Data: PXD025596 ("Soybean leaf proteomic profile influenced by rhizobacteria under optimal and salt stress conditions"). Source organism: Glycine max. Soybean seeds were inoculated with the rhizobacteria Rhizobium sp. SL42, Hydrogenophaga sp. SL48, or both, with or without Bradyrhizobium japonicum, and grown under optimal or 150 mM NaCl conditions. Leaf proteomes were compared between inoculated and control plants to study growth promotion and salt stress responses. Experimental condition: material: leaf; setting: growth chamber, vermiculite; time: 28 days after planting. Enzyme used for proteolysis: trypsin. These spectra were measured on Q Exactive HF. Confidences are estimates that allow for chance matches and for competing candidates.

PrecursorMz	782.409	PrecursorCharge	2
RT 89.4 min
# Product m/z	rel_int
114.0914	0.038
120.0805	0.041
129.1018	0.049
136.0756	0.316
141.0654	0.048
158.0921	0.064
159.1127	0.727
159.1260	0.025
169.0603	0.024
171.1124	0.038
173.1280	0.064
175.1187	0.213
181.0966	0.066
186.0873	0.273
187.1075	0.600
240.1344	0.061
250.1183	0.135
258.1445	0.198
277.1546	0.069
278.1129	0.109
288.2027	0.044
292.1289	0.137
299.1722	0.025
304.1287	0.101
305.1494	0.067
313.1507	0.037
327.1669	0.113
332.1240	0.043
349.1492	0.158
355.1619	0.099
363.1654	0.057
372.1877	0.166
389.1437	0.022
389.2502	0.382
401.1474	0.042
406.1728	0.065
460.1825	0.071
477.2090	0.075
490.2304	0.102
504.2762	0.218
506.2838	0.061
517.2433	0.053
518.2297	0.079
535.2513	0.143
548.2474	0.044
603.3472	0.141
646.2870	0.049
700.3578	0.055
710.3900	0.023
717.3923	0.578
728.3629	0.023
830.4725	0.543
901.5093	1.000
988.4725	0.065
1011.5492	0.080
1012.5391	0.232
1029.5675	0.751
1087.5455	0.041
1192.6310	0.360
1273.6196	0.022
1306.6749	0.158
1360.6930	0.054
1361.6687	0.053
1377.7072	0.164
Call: SVANYQAINVDTLR
Posterior probability: 99%
Next best: none close
Elemental formula: C67H110N20O23
Cleavages seen: 12 of 13
Observed mass: 1562.803 Da
Peak annotations: 136.08: imm Y, 158.09: y1-NH3+, 159.11: a2+, 171.11: int VA, 175.12: y1+, 186.09: int AN, 187.11: b2+, 240.13: b3-H2O+, 250.12: int NY-CO, 258.14: b3+, 278.11: int NY, 288.20: y2+, 292.13: int YQ, 299.17: int AIN, 349.15: int ANY, 355.16: b4-NH3+, 363.17: int YQA, 372.19: b4+, 389.25: y3+, 406.17: int NYQ, 477.21: int ANYQ, 504.28: y4+, 506.28: y9-H2O++, 517.24: b5-H2O+, 535.25: b5+, 603.35: y5+, 646.29: b6-NH3+, 700.36: y6-NH3+, 717.39: y6+, 830.47: y7+, 901.51: y8+, 1011.55: y9-H2O+, 1012.54: y9-NH3+, 1029.57: y9+, 1192.63: y10+, 1306.67: y11+, 1360.69: y12-NH3+, 1377.71: y12+